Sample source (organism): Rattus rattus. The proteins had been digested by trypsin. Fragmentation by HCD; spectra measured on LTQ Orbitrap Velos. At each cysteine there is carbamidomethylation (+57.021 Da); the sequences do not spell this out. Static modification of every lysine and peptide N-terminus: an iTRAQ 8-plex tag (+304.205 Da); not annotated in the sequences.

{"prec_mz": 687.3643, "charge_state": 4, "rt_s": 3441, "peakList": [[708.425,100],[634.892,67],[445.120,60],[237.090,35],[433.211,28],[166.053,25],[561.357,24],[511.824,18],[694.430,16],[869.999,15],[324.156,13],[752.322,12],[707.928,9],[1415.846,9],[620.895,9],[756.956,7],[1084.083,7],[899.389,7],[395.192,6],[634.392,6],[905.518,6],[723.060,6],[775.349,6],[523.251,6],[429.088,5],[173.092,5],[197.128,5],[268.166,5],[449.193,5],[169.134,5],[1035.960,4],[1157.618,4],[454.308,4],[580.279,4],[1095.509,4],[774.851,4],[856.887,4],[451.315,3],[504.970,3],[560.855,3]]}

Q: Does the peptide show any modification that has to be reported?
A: Yes. Reportable: oxidation on M19.

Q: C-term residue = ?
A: M, methionine.

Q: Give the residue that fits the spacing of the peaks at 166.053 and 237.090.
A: The step is 71.037; alanine (A) has residue mass 71.037 and matches it.

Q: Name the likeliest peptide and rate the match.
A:
* KAVDVFFPPEAQNDFPVAM[+15.9949]: 0.99

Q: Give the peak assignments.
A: {"y1": 166.053, "internal PV-CO": 169.134, "y2-CH4SO": 173.092, "internal PV": 197.128, "y2": 237.090, "internal PVA": 268.166, "internal PPE": 324.156, "internal PPEA": 395.192, "y4": 433.211, "b3++": 454.308, "b4++": 511.824, "internal PPEAQ": 523.251, "b5++": 561.357, "y5": 580.279, "b6++": 634.892, "b7++": 708.425, "b8++": 756.956, "b10++": 869.999, "b11++": 905.518, "b14++": 1084.083, "b15++": 1157.618, "b7": 1415.846}

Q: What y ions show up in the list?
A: y1, y2, y4 and y5.

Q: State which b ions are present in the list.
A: b3, b4, b5, b6, b7, b8, b10, b11, b14 and b15.

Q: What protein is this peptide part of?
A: Clathrin heavy chain 1 (Cltc, P11442, Rattus norvegicus), residues 246 to 264.

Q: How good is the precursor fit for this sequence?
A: Error in ppm: -0.6 (calculated m/z 687.3647).